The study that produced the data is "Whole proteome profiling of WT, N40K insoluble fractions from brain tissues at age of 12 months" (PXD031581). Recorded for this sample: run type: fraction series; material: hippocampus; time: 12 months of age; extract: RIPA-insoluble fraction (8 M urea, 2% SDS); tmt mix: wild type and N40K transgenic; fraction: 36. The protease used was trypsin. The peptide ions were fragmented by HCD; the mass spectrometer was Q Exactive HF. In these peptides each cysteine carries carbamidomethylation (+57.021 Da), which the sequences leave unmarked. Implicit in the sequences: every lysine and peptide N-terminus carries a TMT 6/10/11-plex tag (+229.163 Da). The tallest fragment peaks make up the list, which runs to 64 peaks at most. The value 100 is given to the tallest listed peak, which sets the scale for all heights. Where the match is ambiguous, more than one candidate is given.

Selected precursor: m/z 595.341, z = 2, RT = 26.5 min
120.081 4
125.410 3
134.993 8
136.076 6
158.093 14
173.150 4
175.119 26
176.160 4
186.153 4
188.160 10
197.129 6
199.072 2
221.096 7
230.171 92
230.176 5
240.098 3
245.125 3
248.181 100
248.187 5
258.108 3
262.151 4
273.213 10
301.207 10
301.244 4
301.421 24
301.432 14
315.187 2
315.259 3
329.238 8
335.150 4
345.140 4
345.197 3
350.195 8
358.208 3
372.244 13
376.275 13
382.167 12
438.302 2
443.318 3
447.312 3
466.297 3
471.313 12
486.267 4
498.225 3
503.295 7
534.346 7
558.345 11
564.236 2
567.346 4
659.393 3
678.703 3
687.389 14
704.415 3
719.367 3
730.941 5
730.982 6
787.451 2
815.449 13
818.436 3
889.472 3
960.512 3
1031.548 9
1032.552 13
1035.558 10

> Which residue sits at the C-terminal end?
That is arginine (R).

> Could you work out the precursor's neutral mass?
It is 1188.667 Da, since (m/z − 1.00728) × 2 gives that value.

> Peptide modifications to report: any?
No reportable modification.

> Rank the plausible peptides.
AAVSEQLSR, confident

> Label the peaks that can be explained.
y1: 175.119
y2: 262.151
y4: 503.295
y6: 719.367
y7: 818.436
y8: 889.472
b1: 301.207
b2: 372.244
b3: 471.313
b4: 558.345
b5: 687.389
b6: 815.449
y1-NH3: 158.093
y2-NH3: 245.125
y3-NH3: 358.208
y4-NH3: 486.267
a1: 273.213
a3: 443.318
a5: 659.393
a6: 787.451
int. SEQ: 345.140
cleaved tag: 230.171

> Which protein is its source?
BTB/POZ domain-containing protein 8 (Btbd8, D3YUB6), residues 38 to 46.

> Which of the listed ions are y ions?
y1, y2, y4, y6, y7 and y8.

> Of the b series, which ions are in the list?
b1, b2, b3, b4, b5 and b6.